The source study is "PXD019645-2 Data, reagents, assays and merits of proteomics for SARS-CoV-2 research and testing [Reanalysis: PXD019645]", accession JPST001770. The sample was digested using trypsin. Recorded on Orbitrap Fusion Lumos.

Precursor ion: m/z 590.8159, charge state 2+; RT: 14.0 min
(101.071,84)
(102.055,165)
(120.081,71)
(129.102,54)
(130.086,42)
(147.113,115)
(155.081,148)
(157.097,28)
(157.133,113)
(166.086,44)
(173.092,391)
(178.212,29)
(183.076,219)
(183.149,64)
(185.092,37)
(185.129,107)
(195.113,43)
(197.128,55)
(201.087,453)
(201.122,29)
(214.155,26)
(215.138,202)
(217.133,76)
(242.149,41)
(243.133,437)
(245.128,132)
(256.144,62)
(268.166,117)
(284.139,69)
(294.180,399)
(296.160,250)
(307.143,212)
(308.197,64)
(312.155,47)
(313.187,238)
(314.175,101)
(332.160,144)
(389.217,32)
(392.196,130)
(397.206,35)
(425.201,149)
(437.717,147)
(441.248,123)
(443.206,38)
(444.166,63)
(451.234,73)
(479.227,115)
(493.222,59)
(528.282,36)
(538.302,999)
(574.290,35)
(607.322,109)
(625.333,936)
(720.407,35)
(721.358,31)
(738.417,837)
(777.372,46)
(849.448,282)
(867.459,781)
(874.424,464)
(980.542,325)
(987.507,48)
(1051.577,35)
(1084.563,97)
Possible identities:
* EALEISPFFK: 99%
Chemical formula: C57H85N11O16
Monoisotopic mass: 1179.6176 Da
Share of listed intensity explained: 76%
Cleavages seen: 9 of 9
Precursor neutral mass: 1179.617 Da
Order taken from the database: none
Identified fragments: y1 at 147.113, y2 at 294.180, y3 at 441.248, y4 at 538.302, y5 at 625.333, y6 at 738.417, y7 at 867.459, y8 at 980.542, y9 at 1051.577, b2 at 201.087, y1-H2O at 129.102, y1-NH3 at 130.086, y5-H2O at 607.322, y6-H2O at 720.407, y7-H2O at 849.448, b2-H2O at 183.076, b3-H2O at 296.160, b4-H2O at 425.201, a1 at 102.055, a2 at 173.092, int. SP-CO at 157.097, int. AL-CO at 157.133, int. SP at 185.092, int. AL at 185.129, int. IS at 201.122, int. LE-CO at 215.138, int. PF-CO at 217.133, int. LE at 243.133, int. PF at 245.128, int. SPF at 332.160, int. PFF at 392.196, int. SPFF at 479.227, immonium F at 120.081